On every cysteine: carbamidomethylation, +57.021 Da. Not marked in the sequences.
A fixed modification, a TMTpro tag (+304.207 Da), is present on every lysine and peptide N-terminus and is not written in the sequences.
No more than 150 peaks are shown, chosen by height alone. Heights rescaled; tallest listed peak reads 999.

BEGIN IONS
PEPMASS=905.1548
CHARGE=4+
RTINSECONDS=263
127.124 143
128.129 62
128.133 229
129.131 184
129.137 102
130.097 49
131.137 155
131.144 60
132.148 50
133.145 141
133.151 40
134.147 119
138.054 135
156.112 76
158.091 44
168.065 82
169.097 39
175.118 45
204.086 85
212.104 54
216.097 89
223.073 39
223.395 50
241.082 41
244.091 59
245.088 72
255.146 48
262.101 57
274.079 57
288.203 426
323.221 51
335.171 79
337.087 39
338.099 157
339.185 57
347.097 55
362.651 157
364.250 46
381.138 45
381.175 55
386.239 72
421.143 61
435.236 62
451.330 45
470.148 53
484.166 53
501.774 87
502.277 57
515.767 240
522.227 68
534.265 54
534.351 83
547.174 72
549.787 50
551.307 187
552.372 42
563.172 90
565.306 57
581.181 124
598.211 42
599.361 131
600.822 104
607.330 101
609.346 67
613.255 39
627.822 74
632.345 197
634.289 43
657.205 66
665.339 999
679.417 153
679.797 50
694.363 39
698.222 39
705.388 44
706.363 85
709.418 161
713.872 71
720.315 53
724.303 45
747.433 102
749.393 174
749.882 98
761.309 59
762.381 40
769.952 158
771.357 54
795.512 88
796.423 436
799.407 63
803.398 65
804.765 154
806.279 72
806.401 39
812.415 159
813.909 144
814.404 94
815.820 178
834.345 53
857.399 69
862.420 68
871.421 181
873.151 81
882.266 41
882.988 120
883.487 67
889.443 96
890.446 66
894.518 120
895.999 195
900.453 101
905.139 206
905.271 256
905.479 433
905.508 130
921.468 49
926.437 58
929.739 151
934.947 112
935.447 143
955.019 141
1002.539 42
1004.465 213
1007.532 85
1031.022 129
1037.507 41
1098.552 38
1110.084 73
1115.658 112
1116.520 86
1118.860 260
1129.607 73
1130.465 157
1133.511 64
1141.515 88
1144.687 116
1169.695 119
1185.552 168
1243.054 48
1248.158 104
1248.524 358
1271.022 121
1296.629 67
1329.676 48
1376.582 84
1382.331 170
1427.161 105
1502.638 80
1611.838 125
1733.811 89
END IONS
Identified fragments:
175.118  y1 +R
288.203  y2 +L
632.345  y6
889.443  y9 +GAE
1004.465  y10 +N(+0.98)
1133.511  y11 +E
1248.524  y12 +D
1376.582  y13 +Q
796.423  b5
515.767  b7++ +PH
1129.607  b8 +V
565.306  b8++
600.822  b9++ +A
1329.676  b10 +E
665.339  b10++
713.872  b11++ +P
749.393  b12++ +A
813.909  b13++ +E
935.447  b15++ +NE
1185.552  b19++
1243.054  b20++ +D
158.091  y1-NH3
871.421  y9-H2O
679.797  y13-H2O++
862.420  b14-NH3++
926.437  b15-H2O++
244.091  int. N(+0.98)GA
435.236  int. TPHV
534.265  int. PHVAE
127.124  tag reporter
128.129  tag reporter
128.133  tag reporter
129.131  tag reporter
129.137  tag reporter
131.137  tag reporter
131.144  tag reporter
132.148  tag reporter
133.145  tag reporter
133.151  tag reporter
134.147  tag reporter
814.404  b13++ isotope
890.446  y9 isotope
Putative peptide: TAMSTPHVAEPAENEQDEQDEN(+0.98)GAEASADLR
Certainty: confident
Alternatives: -
Elemental formula: C140[13C]7H230N40[15N]2O62S; Error: -3.6 ppm; Explained intensity: 39%; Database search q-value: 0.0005; From protein: Moesin (MSN, P26038)

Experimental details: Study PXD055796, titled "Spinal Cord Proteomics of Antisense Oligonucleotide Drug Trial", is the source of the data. This sample is of Homo sapiens origin. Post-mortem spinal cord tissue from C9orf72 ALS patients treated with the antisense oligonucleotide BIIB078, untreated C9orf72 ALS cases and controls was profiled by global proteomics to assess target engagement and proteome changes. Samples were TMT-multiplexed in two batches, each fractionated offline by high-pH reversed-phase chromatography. Recorded for this sample: run type: fraction series; material: spinal cord tissue; extract: high-pH reversed-phase peptide fraction; fraction: 25. Cleaved with trypsin. The instrument was Orbitrap Astral, and the fragmentation method was HCD.